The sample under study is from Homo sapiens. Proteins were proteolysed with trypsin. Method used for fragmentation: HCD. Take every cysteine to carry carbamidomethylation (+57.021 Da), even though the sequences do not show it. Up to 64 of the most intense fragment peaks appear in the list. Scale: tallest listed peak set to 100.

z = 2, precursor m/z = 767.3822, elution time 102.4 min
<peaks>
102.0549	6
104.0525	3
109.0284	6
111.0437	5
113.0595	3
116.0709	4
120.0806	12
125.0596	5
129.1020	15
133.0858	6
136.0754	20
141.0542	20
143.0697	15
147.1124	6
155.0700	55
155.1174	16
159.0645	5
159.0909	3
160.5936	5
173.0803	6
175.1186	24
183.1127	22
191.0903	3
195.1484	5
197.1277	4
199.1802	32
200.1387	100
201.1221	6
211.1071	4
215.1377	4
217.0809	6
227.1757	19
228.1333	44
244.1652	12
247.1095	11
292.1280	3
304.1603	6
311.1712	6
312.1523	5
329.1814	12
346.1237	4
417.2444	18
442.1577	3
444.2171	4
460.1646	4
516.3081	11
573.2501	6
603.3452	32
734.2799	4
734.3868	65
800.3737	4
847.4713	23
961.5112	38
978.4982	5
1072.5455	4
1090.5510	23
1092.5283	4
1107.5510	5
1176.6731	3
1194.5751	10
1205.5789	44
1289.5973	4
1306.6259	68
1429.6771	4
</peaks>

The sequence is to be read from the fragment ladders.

The neutral mass calculated from the precursor m/z 767.3822 and charge 2+ is 1532.750 Da.

Starting from water plus a proton (19.018), the y series reads from the C-terminus:
y1 175.1186: +156.1008 = R
y2 304.1603: +129.0417 = E
y3 417.2444: +113.0841 = L/I
y4 516.3081: +99.0637 = V
y5 603.3452: +87.0371 = S
y6 734.3868: +131.0416 = M
y7 847.4713: +113.0845 = L/I
y8 961.5112: +114.0399 = N
y9 1090.5510: +129.0398 = E
y10 1205.5789: +115.0279 = D
y11 1306.6259: +101.0470 = T
Taking the last y ion from MH+ leaves 227.13 = tentatively A + R, or L/I + N, or Q + V, order unknown

From the N-terminus, the b series, with one proton (1.007) as its origin:
b2 228.1333: +227.1260 = tentatively A + R, or L/I + N, or Q + V, order unknown
b3 329.1814: +101.0481 = T
b5 573.2501: +244.0687 = tentatively D + E, or M(+15.99) + P, order unknown
b7 800.3737: +227.1236 = tentatively A + R, or L/I + N, or Q + V, order unknown

The steps fix <gap 227.1260>TDENLMSVLER, where a mass stands for residues that they leave open. Each L may be isoleucine.

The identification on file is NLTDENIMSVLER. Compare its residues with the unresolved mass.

NL weighs 227.127, for the gap of 227.1260.
Total: 1532.750 Da calculated, 1532.750 Da from the precursor.

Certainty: 99%
Explained peaks: 175.1186: y1, 304.1603: y2, 417.2444: y3, 516.3081: y4, 603.3452: y5, 734.3868: y6, 847.4713: y7, 961.5112: y8, 1090.5510: y9, 1205.5789: y10, 1306.6259: y11, 228.1333: b2, 329.1814: b3, 573.2501: b5, 800.3737: b7, 1072.5455: y9-H2O, 1289.5973: y11-NH3, 211.1071: b2-NH3, 311.1712: b3-H2O, 312.1523: b3-NH3, 200.1387: a2, 197.1277: int. LT-H2O, 215.1377: int. LT, 217.0809: int. TD, 346.1237: int. TDE, 460.1646: int. TDEN, 102.0549: immonium E, 104.0525: immonium M